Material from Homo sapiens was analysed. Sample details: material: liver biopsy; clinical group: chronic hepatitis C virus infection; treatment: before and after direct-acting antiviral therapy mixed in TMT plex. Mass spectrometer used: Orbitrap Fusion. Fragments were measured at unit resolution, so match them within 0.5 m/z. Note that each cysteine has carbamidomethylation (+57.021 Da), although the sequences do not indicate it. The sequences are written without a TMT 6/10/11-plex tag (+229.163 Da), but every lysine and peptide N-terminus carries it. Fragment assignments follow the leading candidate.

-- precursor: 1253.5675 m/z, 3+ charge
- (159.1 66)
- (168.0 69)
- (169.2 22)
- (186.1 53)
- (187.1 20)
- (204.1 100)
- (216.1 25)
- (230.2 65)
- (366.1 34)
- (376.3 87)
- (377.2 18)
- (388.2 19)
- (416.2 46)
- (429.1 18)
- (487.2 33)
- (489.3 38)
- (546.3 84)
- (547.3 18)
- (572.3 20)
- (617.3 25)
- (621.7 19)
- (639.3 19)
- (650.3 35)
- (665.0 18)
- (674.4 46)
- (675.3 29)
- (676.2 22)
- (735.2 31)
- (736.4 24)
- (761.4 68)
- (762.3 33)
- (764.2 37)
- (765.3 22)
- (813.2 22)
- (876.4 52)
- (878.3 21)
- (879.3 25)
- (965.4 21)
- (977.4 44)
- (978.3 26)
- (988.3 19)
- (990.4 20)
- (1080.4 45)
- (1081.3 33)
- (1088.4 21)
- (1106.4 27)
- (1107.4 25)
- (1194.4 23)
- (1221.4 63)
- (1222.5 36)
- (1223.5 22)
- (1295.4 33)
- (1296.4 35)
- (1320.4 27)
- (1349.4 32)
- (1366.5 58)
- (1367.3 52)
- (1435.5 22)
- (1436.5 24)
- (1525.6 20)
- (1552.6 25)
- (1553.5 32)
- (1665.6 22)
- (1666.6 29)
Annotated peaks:
m/z 376.3: y1
m/z 489.3: y2
m/z 546.3: y3
m/z 617.3: y4
m/z 674.4: y5
m/z 761.4: y6
m/z 876.4: y7
m/z 977.4: y8
m/z 1106.4: y9
m/z 1435.5: y12
m/z 416.2: b1
m/z 487.2: b2
m/z 650.3: b3
m/z 764.2: b4
m/z 878.3: b5
m/z 965.4: b6
m/z 1080.4: b7
m/z 1194.4: b9
m/z 1295.4: b10
m/z 1366.5: b11
m/z 1552.6: b12
m/z 1665.6: b13
m/z 388.2: a1
m/z 159.1: imm(W)
m/z 377.2: y1 iso1
m/z 547.3: y3 iso1
m/z 762.3: y6 iso1
m/z 765.3: b4 iso1
m/z 978.3: y8 iso1
m/z 1081.3: b7 iso1
m/z 1367.3: b11 iso1
m/z 1436.5: y12 iso1
Assignment: WAYNNSDGGTAWISQES(ph)FDVDETDSGAGLK (low, 55%) / WAYNNSDGGTAWIS(ph)QESFDVDETDSGAGLK (low, 40%)
The site of the modification is ambiguous.
Species: Homo sapiens